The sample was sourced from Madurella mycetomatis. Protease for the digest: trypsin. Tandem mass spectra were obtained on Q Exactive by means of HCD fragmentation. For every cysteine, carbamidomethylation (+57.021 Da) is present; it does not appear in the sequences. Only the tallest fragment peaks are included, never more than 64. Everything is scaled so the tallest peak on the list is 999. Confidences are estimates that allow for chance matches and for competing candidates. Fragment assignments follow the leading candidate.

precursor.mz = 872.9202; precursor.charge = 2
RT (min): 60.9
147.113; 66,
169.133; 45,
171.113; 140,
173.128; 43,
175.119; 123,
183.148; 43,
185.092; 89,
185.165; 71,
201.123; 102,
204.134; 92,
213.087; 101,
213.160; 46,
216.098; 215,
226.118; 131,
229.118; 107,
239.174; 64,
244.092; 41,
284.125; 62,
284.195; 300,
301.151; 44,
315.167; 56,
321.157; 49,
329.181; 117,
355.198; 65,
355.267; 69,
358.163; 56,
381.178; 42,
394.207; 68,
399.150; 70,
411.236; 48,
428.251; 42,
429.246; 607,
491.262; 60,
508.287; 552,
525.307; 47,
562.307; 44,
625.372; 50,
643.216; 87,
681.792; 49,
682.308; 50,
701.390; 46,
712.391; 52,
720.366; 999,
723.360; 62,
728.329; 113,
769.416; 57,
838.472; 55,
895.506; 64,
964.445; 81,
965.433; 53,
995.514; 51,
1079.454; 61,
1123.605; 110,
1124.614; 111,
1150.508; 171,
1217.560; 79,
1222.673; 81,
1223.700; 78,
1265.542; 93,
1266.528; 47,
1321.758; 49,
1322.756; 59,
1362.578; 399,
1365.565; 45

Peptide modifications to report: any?
None to report.

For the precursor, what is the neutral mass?
Result 1743.826 Da; calc: (m/z − 1.00728) × 2.

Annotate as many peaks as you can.
175.119 [y1] | 508.287 [y4] | 720.366 [y6] | 1079.454 [y9] | 1150.508 [y10] | 1362.578 [y12] | 681.792 [y12 2+] | 171.113 [b2] | 284.195 [b3] | 321.157 [y2-NH3] | 491.262 [y4-NH3] | 185.092 [internal-PD-CO] | 185.165 [internal-LV-CO] | 213.087 [internal-PD] | 213.160 [internal-LV] | 284.125 [internal-PDA] | 399.150 [internal-PDAD] | 643.216 [internal-PDADED]

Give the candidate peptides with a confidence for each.
LGLVPDADEDPDGLYR
ID confidence: 99%

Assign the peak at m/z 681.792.
Ion y12 2+ is the peak at m/z 681.792: the last 12 residues (PDADEDPDGLYR), charge 2+.

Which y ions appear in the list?
y1, y4, y6, y9, y10 and y12.

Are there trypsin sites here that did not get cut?
There are none.